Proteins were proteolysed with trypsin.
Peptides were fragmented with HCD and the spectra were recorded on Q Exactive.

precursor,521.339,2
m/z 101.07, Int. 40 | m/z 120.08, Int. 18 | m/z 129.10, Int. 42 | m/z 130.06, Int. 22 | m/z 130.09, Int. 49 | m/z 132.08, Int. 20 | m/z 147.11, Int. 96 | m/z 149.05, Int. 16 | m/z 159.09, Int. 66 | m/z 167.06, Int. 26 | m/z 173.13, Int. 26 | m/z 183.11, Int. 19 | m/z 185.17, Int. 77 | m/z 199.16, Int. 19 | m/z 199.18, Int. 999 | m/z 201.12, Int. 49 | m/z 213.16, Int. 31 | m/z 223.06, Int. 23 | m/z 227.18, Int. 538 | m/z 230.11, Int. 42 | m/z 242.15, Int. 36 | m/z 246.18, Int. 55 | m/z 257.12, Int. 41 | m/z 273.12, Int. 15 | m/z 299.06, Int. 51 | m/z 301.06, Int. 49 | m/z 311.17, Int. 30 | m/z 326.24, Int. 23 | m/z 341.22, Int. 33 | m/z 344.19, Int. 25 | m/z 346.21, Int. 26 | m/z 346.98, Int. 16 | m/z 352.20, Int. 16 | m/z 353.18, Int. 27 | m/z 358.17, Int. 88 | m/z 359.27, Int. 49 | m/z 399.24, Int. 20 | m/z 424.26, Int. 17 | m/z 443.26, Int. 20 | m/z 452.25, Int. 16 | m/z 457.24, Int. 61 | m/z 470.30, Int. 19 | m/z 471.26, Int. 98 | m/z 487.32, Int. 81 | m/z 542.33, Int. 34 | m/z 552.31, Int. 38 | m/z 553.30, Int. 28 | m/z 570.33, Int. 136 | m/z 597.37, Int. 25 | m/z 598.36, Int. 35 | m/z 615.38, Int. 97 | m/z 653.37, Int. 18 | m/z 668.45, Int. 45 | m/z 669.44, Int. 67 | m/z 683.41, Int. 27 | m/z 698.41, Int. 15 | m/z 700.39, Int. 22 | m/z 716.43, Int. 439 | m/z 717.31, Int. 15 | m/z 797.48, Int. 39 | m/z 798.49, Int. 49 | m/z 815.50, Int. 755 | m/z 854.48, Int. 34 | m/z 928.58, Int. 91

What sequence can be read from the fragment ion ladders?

For the precursor at m/z 521.339 in charge state 2+, the neutral mass is 1040.663 Da.

Reading from the C-terminal end, the y series starts at water plus a proton (19.018):
y1 147.11: +128.09 = K
y2 246.18: +99.07 = V
y3 359.27: +113.09 = L/I
y4 487.32: +128.05 = Q
y5 615.38: +128.06 = Q
y6 716.43: +101.05 = T
y7 815.50: +99.07 = V
y8 928.58: +113.08 = L/I
Last y ion to MH+: 113.09 = L/I

The b ladder begins at 1.007 (a proton) and is read from the N-terminus:
b2 227.18: +226.17 = tentatively L/I + L/I
b3 326.24: +99.06 = V
b? 683.41: +357.17 = an unassigned stretch
Subtracting water and the last b ion from MH+: 340.25 = an unassigned stretch

The match is LLVTQQLVK (calculated mass 1040.659 Da). Caveat: nothing in these steps tells L from I.

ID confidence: 99%
Ion assignments: 101.07 imm(Q), 129.10 y1-H2O, 130.09 y1-NH3, 147.11 y1, 173.13 int. VT-CO, 183.11 int. VT-H2O, 185.17 int. LV-CO, 199.18 a2, 201.12 int. VT, 213.16 int. LV, 227.18 b2, 230.11 int. TQ, 242.15 int. QL, 246.18 y2, 257.12 int. QQ, 326.24 b3, 341.22 int. QLV, 358.17 int. TQQ, 359.27 y3, 399.24 y7-H2O²⁺, 457.24 int. VTQQ, 470.30 y4-NH3, 471.26 int. TQQL, 487.32 y4, 598.36 y5-NH3, 615.38 y5, 683.41 b6, 698.41 y6-H2O, 716.43 y6, 797.48 y7-H2O, 815.50 y7, 928.58 y8